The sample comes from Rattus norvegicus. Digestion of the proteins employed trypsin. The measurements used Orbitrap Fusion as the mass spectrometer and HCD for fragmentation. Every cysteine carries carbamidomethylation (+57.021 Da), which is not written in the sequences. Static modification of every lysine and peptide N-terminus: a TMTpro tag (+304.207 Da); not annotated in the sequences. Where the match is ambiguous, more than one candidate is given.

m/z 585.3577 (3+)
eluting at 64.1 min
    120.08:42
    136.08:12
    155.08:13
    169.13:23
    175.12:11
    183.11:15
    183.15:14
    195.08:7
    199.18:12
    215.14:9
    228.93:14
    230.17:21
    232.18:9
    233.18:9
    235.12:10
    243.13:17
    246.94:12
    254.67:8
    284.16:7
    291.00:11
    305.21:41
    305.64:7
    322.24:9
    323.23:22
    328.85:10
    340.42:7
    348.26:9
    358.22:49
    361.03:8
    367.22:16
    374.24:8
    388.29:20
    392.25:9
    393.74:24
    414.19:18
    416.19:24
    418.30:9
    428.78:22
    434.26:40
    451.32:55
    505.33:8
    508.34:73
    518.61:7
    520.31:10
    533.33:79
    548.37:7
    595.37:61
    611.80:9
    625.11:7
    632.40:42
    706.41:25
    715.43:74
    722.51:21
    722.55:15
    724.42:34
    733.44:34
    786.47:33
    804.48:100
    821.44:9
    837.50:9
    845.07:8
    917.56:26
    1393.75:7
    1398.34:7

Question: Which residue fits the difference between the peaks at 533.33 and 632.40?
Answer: The residue mass of valine (V) is 99.07, which matches the gap of 99.07.

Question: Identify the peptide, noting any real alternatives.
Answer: EVVTAIIESGK (very strong, 99%)

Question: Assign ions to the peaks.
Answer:
- 451.32: y(1)
- 508.34: y(2)
- 254.67: y(2)²⁺
- 595.37: y(3)
- 724.42: y(4)
- 837.50: y(5)
- 434.26: b(1)
- 533.33: b(2)
- 632.40: b(3)
- 733.44: b(4)
- 804.48: b(5)
- 917.56: b(6)
- 706.41: y(4)-H2O
- 715.43: b(4)-H2O
- 786.47: b(5)-H2O
- 505.33: a(2)
- 215.14: int(IE-CO)
- 243.13: int(IE)
- 305.21: whole tag

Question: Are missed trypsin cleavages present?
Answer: No missed cleavages.

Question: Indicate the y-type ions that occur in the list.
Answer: y1, y2, y3, y4 and y5.